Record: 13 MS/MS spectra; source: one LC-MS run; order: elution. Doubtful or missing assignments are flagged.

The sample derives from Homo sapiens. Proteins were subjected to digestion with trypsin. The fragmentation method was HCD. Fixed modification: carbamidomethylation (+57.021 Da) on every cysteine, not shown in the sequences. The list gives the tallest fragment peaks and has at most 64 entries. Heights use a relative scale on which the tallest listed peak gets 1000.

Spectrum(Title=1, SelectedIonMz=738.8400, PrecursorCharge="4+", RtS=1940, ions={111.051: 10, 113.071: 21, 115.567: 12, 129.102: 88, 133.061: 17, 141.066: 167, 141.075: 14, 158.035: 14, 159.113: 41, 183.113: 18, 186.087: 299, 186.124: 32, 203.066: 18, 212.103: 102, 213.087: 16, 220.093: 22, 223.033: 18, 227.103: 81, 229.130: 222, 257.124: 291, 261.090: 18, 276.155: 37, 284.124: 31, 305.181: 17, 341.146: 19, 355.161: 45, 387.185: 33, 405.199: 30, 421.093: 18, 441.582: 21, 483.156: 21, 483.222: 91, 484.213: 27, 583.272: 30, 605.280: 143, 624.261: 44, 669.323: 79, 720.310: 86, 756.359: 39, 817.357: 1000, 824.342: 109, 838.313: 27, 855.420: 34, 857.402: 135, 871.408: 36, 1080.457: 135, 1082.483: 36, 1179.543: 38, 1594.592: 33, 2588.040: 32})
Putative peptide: GGAAPEGPNEAEVTSGKPEQEVPDAEEEK selected as M+1
ID confidence: good
Other candidates: -
Molecular formula: C122H191N33O52; Organism: Homo sapiens; Measured neutral mass: 2951.331 Da (M+1 peak)
Annotation: y2 = 276.155, y3 = 405.199, y5 = 605.280, y6 = 720.310, y7 = 817.357, b3 = 186.087, b4 = 257.124, b6 = 483.222, b12 = 1080.457, b13 = 1179.543, y1-H2O = 129.102, y3-H2O = 387.185, a4 = 229.130, internal-GK = 186.124, internal-PN = 212.103, internal-PD = 213.087, internal-PE = 227.103, internal-PEG = 284.124, internal-PNE = 341.146, internal-PEQ = 355.161, internal-PEQEV = 583.272, internal-PEGPNE = 624.261

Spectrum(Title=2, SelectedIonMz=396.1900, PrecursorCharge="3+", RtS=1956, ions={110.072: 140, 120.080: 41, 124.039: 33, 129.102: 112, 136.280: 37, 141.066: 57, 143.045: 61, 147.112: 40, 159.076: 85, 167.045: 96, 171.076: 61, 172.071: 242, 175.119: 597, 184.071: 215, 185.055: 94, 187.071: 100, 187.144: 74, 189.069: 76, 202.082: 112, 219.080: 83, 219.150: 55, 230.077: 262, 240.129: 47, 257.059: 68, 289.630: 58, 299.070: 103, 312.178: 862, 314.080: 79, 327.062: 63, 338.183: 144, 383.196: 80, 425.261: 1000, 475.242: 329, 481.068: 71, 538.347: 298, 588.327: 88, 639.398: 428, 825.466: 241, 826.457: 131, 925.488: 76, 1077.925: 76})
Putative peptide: NDMGETLLHR selected as M+1
ID confidence: tentative
Other candidates: N(+0.98)DMGETLLHR [speculative]
Organism: Homo sapiens; Measured neutral mass: 1185.548 Da (M+1 peak)
Annotation for the first candidate: y1 = 175.119, y2 = 312.178, y3 = 425.261, y4 = 538.347, y5 = 639.398, y7 = 825.466, b2 = 230.077, a2 = 202.082, internal-GE-CO = 159.076, internal-GE = 187.071, internal-MG = 189.069, Imm-H = 110.072

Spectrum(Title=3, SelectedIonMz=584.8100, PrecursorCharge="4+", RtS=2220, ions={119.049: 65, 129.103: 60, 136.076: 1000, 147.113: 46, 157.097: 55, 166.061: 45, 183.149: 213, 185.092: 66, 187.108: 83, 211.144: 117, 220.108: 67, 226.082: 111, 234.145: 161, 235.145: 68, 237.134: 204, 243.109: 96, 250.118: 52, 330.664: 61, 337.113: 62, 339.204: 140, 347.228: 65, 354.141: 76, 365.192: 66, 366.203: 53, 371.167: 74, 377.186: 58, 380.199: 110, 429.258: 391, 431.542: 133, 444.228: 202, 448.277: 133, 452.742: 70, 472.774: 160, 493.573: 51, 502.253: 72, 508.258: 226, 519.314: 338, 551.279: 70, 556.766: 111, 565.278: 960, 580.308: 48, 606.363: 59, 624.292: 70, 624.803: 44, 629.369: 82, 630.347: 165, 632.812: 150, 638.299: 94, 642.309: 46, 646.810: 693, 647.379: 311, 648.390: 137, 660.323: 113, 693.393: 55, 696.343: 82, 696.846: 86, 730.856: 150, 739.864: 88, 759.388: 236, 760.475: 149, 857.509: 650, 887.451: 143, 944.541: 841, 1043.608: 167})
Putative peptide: VHQHSAVQQNYVSPLQATISK selected as M+1
ID confidence: good
Other candidates: -
Molecular formula: C102H163N31O32; Organism: Homo sapiens; Measured neutral mass: 2335.211 Da (M+1 peak)
Annotation: y1 = 147.113, y2 = 234.145, y3 = 347.228, y4 = 448.277, y5 = 519.314, y6 = 647.379, y8 = 857.509, y8^2 = 429.258, y9 = 944.541, y9^2 = 472.774, y10 = 1043.608, b2 = 237.134, b3 = 365.192, b4 = 502.253, b6 = 660.323, b6^2 = 330.664, b7 = 759.388, b7^2 = 380.199, b8 = 887.451, b8^2 = 444.228, b9^2 = 508.258, b10^2 = 565.278, b10^3 = 377.186, b11^2 = 646.810, b11^3 = 431.542, b12^2 = 696.343, b13^2 = 739.864, b13^3 = 493.573, y1-H2O = 129.103, y6-NH3 = 630.347, b6-H2O = 642.309, b10-NH3^2 = 556.766, b11-NH3^2 = 638.299, b13-H2O^2 = 730.856, precursor-NH3^4 = 580.308, internal-SP-CO = 157.097, internal-PL-CO = 183.149, internal-SP = 185.092, internal-VS = 187.108, internal-PL = 211.144, internal-QN = 243.109, internal-PLQ = 339.204, internal-QQN = 371.167, Imm-Y = 136.076, b12^2 13C = 696.846

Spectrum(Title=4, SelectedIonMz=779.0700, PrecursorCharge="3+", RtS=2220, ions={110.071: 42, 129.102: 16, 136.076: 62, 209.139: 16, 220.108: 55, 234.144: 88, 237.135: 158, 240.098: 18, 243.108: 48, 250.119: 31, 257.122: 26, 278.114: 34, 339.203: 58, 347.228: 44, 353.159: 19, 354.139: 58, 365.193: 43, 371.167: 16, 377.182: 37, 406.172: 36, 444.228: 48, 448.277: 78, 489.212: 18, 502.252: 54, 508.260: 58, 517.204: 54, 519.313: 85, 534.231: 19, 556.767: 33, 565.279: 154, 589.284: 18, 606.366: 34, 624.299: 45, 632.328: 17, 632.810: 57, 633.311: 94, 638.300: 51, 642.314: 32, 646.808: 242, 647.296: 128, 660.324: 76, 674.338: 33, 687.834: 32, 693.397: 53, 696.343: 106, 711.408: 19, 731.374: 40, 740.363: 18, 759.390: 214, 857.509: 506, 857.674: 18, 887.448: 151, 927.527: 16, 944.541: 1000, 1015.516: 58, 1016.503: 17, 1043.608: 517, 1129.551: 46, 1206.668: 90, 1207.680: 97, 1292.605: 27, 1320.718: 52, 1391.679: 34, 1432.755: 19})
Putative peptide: VHQHSAVQQNYVSPLQATISK
ID confidence: good
Other candidates: -
Molecular formula: C102H163N31O32; Organism: Homo sapiens; Measured neutral mass: 2334.188 Da
Annotation: y2 = 234.144, y3 = 347.228, y4 = 448.277, y5 = 519.313, y8 = 857.509, y9 = 944.541, y10 = 1043.608, y11 = 1206.668, y12 = 1320.718, b2 = 237.135, b3 = 365.193, b4 = 502.252, b5 = 589.284, b6 = 660.324, b7 = 759.390, b8 = 887.448, b8^2 = 444.228, b9 = 1015.516, b9^2 = 508.260, b10 = 1129.551, b10^2 = 565.279, b11 = 1292.605, b11^2 = 646.808, b12 = 1391.679, b12^2 = 696.343, y1-H2O = 129.102, b6-H2O = 642.314, b10-NH3^2 = 556.767, b11-NH3^2 = 638.300, b12-NH3^2 = 687.834, a2 = 209.139, a6 = 632.328, internal-QN = 243.108, internal-NY-CO = 250.119, internal-QQ = 257.122, internal-NY = 278.114, internal-PLQ = 339.203, internal-QHS = 353.159, internal-QQN = 371.167, internal-NYV = 377.182, internal-QNY = 406.172, internal-QQNY = 534.231, Imm-H = 110.071, Imm-Y = 136.076, y11 13C = 1207.680

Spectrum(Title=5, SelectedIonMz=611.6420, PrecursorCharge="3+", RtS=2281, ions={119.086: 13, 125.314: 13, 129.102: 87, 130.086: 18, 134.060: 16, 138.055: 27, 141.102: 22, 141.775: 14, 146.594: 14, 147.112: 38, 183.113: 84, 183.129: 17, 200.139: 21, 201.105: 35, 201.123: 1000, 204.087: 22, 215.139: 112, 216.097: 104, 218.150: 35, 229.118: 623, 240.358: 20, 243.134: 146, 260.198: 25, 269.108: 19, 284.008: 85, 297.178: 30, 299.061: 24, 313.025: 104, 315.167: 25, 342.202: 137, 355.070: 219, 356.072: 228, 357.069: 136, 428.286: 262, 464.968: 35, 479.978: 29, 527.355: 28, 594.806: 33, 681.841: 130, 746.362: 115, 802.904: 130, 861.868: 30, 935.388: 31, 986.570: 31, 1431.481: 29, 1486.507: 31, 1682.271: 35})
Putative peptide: DLLESSSDSDEKVPLAK
ID confidence: firm
Other candidates: -
Molecular formula: C77H129N19O32; Organism: Homo sapiens; Measured neutral mass: 1831.904 Da
Annotation: y1 = 147.112, y2 = 218.150, y4 = 428.286, y5 = 527.355, y11^2 = 594.806, y13^2 = 681.841, y14^2 = 746.362, y15^2 = 802.904, b2 = 229.118, b3 = 342.202, y1-H2O = 129.102, y1-NH3 = 130.086, y2-H2O = 200.139, a2 = 201.123, internal-LE-CO = 215.139, internal-LE = 243.134

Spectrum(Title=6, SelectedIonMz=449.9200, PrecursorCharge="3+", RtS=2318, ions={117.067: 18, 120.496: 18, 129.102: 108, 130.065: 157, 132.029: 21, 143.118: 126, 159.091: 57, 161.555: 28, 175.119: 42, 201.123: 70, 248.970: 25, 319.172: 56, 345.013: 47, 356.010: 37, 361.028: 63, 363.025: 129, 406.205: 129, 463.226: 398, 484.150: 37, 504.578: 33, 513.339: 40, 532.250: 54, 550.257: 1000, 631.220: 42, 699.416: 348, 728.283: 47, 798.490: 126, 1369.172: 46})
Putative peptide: KLLASWVSGSSGR
ID confidence: good
Other candidates: -
Molecular formula: C59H98N18O18; Organism: Homo sapiens; Measured neutral mass: 1346.738 Da
Annotation: y1 = 175.119, y3 = 319.172, y4 = 406.205, y5 = 463.226, y6 = 550.257, b5 = 513.339, b6 = 699.416, b7 = 798.490, y6-H2O = 532.250, Imm-W = 159.091

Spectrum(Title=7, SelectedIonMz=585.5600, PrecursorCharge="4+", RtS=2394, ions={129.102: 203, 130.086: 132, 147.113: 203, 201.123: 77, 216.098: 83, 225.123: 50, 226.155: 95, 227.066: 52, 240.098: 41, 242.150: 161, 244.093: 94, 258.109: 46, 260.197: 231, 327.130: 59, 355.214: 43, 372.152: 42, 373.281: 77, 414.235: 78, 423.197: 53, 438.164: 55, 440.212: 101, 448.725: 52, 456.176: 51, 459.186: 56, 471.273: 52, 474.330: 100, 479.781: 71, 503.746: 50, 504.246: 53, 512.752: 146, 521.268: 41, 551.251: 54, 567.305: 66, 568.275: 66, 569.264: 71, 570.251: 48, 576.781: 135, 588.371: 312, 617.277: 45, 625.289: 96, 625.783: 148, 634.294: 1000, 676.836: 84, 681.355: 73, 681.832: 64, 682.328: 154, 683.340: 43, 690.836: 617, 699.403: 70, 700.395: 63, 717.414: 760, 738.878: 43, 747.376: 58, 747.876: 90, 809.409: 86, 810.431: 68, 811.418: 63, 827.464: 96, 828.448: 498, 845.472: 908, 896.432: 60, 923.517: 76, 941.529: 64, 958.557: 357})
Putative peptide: KPFGHNQSQQDILQENTILK selected as M+1
ID confidence: good
Other candidates: -
Molecular formula: C102H164N30O33; Measured neutral mass: 2338.211 Da (M+1 peak)
Annotation: y1 = 147.113, y2 = 260.197, y3 = 373.281, y4 = 474.330, y5 = 588.371, y6 = 717.414, y7 = 845.472, y8 = 958.557, y8^2 = 479.781, b2 = 226.155, b5 = 567.305, b7 = 809.409, b8 = 896.432, b8^2 = 448.725, b9^2 = 512.752, b10^2 = 576.781, b11^2 = 634.294, b11^3 = 423.197, b12^2 = 690.836, b13^2 = 747.376, y1-H2O = 129.102, y1-NH3 = 130.086, y6-H2O = 699.403, y7-H2O = 827.464, y7-NH3 = 828.448, y7-H2O^2 = 414.235, y8-NH3 = 941.529, y8-NH3^2 = 471.273, b3-H2O = 355.214, b8-NH3^2 = 440.212, b9-H2O^2 = 503.746, b11-H2O^2 = 625.289, b11-NH3^2 = 625.783, b12-H2O^2 = 681.832, b12-NH3^2 = 682.328, internal-QS = 216.098, internal-QE-H2O = 240.098, internal-LQ = 242.150, internal-QD = 244.093, internal-QE = 258.109, internal-QQD = 372.152, internal-SQQD = 459.186, b9-H2O^2 13C = 504.246, b13^2 13C = 747.876

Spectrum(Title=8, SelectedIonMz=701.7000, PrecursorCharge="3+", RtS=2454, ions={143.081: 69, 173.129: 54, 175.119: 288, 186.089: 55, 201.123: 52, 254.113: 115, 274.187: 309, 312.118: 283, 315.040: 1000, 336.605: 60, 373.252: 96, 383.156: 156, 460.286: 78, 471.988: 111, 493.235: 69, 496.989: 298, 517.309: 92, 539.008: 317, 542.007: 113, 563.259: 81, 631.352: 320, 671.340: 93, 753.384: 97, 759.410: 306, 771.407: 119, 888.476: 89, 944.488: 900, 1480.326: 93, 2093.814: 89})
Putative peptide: QEAAASLVTSTVGQQNGSVVR selected as M+1
ID confidence: good
Other candidates: -
Molecular formula: C86H148N28O33; Organism: Homo sapiens; Measured neutral mass: 2102.078 Da (M+1 peak)
Annotation: y1 = 175.119, y2 = 274.187, y3 = 373.252, y4 = 460.286, y5 = 517.309, y6 = 631.352, y7 = 759.410, y9 = 944.488, b7 = 671.340, b3-NH3 = 312.118, b4-NH3 = 383.156, b8-NH3 = 753.384, internal-AA = 143.081, internal-SL-CO = 173.129, internal-GQ = 186.089, internal-SL = 201.123

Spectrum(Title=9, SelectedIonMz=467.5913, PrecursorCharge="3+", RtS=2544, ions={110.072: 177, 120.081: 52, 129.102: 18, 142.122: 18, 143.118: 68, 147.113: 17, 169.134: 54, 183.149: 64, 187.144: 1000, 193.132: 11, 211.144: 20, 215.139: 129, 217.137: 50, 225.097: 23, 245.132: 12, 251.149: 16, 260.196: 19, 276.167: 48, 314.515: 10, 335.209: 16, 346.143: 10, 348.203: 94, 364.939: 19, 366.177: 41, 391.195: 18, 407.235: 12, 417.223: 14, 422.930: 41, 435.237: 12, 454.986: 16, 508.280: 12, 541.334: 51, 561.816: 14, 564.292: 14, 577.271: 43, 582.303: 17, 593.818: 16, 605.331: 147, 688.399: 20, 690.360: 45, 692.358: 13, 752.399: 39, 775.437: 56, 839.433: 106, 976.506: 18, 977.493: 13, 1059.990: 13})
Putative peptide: TLPLHSFPTM(+15.99)LK
ID confidence: firm
Other candidates: -
Molecular formula: C65H105N15O17S; Organism: Homo sapiens; Measured neutral mass: 1399.752 Da
Annotation: y1 = 147.113, y2 = 260.196, y3 = 407.235, y4 = 508.280, y5 = 605.331, y6 = 752.399, y7 = 839.433, y10^2 = 593.818, b2 = 215.139, y1-H2O = 129.102, y5-CH4SO = 541.334, y6-CH4SO = 688.399, y7-CH4SO = 775.437, y10-CH4SO^2 = 561.816, a2 = 187.144, internal-LP-CO = 183.149, internal-LP = 211.144, internal-HS = 225.097, internal-LH = 251.149, internal-PTM(+15.99) = 346.143, internal-PLH = 348.203, internal-PLHS = 435.237, internal-PLHSF = 582.303, Imm-H = 110.072, Imm-F = 120.081

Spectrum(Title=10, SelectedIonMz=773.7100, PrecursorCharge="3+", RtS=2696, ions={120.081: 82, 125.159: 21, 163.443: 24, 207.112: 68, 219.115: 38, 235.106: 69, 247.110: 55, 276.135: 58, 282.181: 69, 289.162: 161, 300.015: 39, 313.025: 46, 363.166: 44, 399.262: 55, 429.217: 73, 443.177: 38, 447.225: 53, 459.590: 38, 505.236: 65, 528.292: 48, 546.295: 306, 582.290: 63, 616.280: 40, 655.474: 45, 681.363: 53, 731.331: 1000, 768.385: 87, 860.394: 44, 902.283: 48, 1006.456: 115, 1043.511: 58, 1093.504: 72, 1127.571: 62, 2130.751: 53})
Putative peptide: VSLVM(+15.99)PPSTQAVSFQPETDNR
ID confidence: good
Other candidates: -
Molecular formula: C99H159N27O35S; Organism: Homo sapiens; Measured neutral mass: 2318.108 Da
Annotation: y2 = 289.162, y4 = 505.236, y6 = 731.331, y8 = 1006.456, y9 = 1093.504, b4 = 399.262, b5 = 546.295, b11 = 1127.571, b3-H2O = 282.181, b5-H2O = 528.292, internal-SF-CO = 207.112, internal-VM(+15.99)-CO = 219.115, internal-SF = 235.106, internal-VM(+15.99) = 247.110, internal-FQ = 276.135, internal-SFQ = 363.166, internal-PETD = 443.177, internal-SLVM(+15.99) = 447.225, internal-PPSTQA = 582.290, Imm-F = 120.081

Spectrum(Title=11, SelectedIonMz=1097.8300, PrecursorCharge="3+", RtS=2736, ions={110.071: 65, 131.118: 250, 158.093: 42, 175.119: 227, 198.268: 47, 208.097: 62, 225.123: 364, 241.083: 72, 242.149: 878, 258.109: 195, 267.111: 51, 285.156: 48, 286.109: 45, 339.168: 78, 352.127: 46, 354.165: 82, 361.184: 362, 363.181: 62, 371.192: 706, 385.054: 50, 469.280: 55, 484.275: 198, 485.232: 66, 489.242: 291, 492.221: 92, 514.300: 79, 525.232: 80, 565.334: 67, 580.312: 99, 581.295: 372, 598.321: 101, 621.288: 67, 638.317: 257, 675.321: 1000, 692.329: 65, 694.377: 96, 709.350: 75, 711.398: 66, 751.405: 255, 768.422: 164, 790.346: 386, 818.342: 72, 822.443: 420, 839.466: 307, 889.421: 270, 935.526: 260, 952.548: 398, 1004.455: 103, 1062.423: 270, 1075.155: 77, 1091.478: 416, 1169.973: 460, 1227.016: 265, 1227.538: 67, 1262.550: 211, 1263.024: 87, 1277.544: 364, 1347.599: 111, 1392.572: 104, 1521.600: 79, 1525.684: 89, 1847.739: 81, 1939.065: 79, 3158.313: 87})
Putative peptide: IQELNGLALPQHEPNDEDGESDVDWQGER selected as M+1
ID confidence: fair
Other candidates: IQELNGLALPQ(+0.98)HEPNDEDGESDVDWQGER [speculative]
Organism: Homo sapiens; Measured neutral mass: 3290.468 Da (M+1 peak)
Annotation for the first candidate: y1 = 175.119, y3 = 361.184, y4 = 489.242, y5 = 675.321, y6 = 790.346, y7 = 889.421, y8 = 1004.455, y9 = 1091.478, y11 = 1277.544, y12 = 1392.572, y13 = 1521.600, y16 = 1847.739, y20^2 = 1169.973, b2 = 242.149, b3 = 371.192, b4 = 484.275, b5 = 598.321, b7 = 768.422, b8 = 839.466, b9 = 952.548, y1-NH3 = 158.093, b2-NH3 = 225.123, b3-NH3 = 354.165, b5-H2O = 580.312, b5-NH3 = 581.295, b6-NH3 = 638.317, b7-NH3 = 751.405, b8-NH3 = 822.443, b9-NH3 = 935.526, internal-QE = 258.109, internal-HE = 267.111, internal-LNG = 285.156, internal-PQHE = 492.221, Imm-H = 110.071

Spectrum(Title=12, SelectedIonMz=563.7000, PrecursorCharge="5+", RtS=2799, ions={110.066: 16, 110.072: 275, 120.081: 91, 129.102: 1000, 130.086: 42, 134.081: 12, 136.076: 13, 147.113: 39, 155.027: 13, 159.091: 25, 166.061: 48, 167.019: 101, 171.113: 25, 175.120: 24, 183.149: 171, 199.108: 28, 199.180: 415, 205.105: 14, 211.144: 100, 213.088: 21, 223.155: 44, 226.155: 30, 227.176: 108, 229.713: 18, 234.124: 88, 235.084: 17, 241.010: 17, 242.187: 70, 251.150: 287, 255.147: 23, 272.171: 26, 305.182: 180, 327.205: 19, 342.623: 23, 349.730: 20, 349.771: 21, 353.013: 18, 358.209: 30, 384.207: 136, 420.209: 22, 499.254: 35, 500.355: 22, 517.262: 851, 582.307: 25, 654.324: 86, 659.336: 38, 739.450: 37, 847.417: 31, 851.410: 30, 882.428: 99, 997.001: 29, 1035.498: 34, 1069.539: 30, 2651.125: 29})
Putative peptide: LLKPTWVNHN(+0.98)GKPIFSVDIHPDGTK
ID confidence: fair
Other candidates: LLKPTWVN(+0.98)HNGKPIFSVDIHPDGTK [speculative]
Organism: Homo sapiens; Measured neutral mass: 2813.464 Da
Annotation for the first candidate: y1 = 147.113, y3 = 305.182, y4 = 420.209, y5 = 517.262, y6 = 654.324, y7^2 = 384.207, y8 = 882.428, b2 = 227.176, b6 = 739.450, y1-H2O = 129.102, y1-NH3 = 130.086, y5-H2O = 499.254, a2 = 199.180, internal-PT-CO = 171.113, internal-PI-CO = 183.149, internal-PT = 199.108, internal-PI = 211.144, internal-PD = 213.088, internal-IH-CO = 223.155, internal-KP = 226.155, internal-LK = 242.187, internal-IH = 251.150, internal-KPT = 327.205, internal-PIFSVD = 659.336, Imm-H = 110.072, Imm-F = 120.081, Imm-W = 159.091

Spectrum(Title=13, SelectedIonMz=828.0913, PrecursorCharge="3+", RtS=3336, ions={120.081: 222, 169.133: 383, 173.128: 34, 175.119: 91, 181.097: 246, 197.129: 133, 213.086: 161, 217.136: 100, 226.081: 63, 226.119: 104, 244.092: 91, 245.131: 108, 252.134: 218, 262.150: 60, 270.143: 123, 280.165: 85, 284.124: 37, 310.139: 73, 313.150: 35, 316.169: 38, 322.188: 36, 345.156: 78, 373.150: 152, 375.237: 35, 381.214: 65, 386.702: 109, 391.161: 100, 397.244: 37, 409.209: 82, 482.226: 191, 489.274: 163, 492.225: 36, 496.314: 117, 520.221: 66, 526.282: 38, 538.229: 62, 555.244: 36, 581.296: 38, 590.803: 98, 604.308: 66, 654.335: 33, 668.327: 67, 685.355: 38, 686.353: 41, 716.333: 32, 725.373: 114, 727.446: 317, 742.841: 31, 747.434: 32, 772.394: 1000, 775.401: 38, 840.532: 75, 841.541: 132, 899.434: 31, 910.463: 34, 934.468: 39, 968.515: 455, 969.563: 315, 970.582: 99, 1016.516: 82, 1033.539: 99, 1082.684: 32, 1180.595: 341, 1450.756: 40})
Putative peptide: ENFFPVTVVPTAPDPVPADSVQR
ID confidence: firm
Other candidates: -
Molecular formula: C113H172N28O35; Organism: Homo sapiens; Measured neutral mass: 2481.252 Da
Annotation: y1 = 175.119, y4 = 489.274, y5 = 604.308, y7 = 772.394, y7^2 = 386.702, y9 = 968.515, y11 = 1180.595, y11^2 = 590.803, y14^2 = 725.373, b2 = 244.092, b3 = 391.161, b4 = 538.229, b8 = 934.468, b9 = 1033.539, y13-NH3^2 = 668.327, b2-H2O = 226.081, b3-H2O = 373.150, b4-H2O = 520.221, b6-H2O = 716.333, b9-NH3 = 1016.516, internal-PV-CO = 169.133, internal-PV = 197.129, internal-PD = 213.086, internal-PTA-H2O = 252.134, internal-PTA = 270.143, internal-APD = 284.124, internal-PDP = 310.139, internal-PVTV = 397.244, internal-PDPV = 409.209, internal-PTAPD = 482.226, internal-PVTVV = 496.314, Imm-F = 120.081